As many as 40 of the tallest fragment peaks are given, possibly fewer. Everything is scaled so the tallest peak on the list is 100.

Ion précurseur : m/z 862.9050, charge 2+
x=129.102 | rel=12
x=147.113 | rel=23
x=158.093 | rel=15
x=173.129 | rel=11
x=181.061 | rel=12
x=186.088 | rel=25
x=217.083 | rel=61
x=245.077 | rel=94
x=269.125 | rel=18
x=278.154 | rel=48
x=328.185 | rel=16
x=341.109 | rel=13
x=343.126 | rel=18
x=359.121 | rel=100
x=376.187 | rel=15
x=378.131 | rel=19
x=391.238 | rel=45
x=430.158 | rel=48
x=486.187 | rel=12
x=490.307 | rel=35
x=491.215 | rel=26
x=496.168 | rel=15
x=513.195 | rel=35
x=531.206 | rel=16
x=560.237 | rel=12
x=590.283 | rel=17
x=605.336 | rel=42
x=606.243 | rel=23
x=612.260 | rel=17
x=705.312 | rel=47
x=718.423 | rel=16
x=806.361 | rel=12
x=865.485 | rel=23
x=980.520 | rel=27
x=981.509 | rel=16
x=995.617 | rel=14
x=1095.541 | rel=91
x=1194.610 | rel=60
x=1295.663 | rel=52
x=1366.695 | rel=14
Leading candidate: DENATVDDFIDVIMK (99%)
PTMs: none
Chemical formula: C74H117N17O28S
Theoretical neutral mass: 1723.7975 Da
Precursor error: -1.2 ppm
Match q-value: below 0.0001
Species: Gibberella zeae
Stretches of unproven order: D1-E2
Fragment matches:
ion	m/z
b3	359.121
b2	245.077
y9	1095.541
a2	217.083
y10	1194.610
y11	1295.663
b4	430.158
y2	278.154
y3	391.238
y5	605.336
b5-H2O	513.195
y4	490.307
y8	980.520
int(DDFI)	491.215
int(NA)	186.088
y1	147.113
y7	865.485
int(DDF)	378.131
b6-H2O	612.260
b5	531.206
y6	718.423
int(IDV)	328.185
int(NA-CO)	158.093
int(DFI)	376.187
y12	1366.695
b3-H2O	341.109
y1-H2O	129.102

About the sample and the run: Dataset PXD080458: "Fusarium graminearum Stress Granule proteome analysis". organism=Fusarium graminearum. Recorded for this sample: extract: stress granule-enriched fraction. Cleaved with trypsin. Instrument = Q Exactive.